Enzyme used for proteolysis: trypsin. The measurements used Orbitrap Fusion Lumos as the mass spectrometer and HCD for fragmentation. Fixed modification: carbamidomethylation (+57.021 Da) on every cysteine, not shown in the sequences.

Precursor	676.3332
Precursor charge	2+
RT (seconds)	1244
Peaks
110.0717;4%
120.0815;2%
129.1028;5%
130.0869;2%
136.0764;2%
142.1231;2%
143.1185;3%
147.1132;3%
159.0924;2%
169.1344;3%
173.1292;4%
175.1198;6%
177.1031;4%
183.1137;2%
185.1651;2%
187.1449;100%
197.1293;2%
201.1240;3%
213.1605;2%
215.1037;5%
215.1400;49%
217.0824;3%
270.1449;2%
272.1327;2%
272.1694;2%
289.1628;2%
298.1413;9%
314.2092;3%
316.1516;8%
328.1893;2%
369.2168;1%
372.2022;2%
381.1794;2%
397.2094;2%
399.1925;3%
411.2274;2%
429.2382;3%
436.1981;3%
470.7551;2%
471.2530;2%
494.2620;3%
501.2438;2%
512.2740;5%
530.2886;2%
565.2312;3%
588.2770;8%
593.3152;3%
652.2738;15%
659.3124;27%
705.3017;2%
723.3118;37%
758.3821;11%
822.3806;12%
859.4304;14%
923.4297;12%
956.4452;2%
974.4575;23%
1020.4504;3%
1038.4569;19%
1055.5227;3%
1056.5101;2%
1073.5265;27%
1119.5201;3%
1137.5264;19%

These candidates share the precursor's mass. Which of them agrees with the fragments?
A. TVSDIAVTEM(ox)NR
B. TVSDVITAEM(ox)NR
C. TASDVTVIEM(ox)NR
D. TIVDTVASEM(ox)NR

Answer D: TIVDTVASEM(ox)NR.

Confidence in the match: confident, 99%
Identified fragments: int TV-CO 173.1292, y1 175.1198, int TV-H2O 183.1137, int IV-CO 185.1651, a2 187.1449, b2-H2O 197.1293, int TV 201.1240, int IV 213.1605, int VD 215.1037, b2 215.1400, int DT 217.0824, y2 289.1628, int VDT-H2O 298.1413, b3 314.2092, int VDT 316.1516, int IVD 328.1893, y3-CH4SO 372.2022, b4-H2O 411.2274, b4 429.2382, y3 436.1981, y4-CH4SO 501.2438, b5-H2O 512.2740, b5 530.2886, y5-CH4SO 588.2770, y5 652.2738, y6-CH4SO 659.3124, y6-H2O 705.3017, y6 723.3118, y7-CH4SO 758.3821, y7 822.3806, y8-CH4SO 859.4304, y8 923.4297, y9-CH4SO 974.4575, y9-H2O 1020.4504, y9 1038.4569, y10-CH4SO 1073.5265, y10-H2O 1119.5201, y10 1137.5264